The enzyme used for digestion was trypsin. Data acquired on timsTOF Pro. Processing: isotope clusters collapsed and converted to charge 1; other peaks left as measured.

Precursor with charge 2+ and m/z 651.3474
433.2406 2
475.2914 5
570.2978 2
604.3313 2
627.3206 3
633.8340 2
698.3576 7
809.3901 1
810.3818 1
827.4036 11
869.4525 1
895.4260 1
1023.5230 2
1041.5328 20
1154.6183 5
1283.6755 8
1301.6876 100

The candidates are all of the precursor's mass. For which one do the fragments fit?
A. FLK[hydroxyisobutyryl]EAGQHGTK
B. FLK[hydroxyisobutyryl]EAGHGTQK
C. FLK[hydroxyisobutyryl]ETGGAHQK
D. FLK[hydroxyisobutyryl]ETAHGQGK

B. Matches (b and y ions) = 8 for A, 10 for B, 6 for C and 6 for D.

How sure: high
Peak assignments: 433.2406 (y_4), 570.2978 (y_5), 627.3206 (y_6), 698.3576 (y_7), 827.4036 (y_8), 1041.5328 (y_9), 1154.6183 (y_10), 475.2914 (b_3), 604.3313 (b_4), 869.4525 (b_7), 809.3901 (y_8-H2O), 810.3818 (y_8-NH3), 1023.5230 (y_9-H2O), 1301.6876 (p)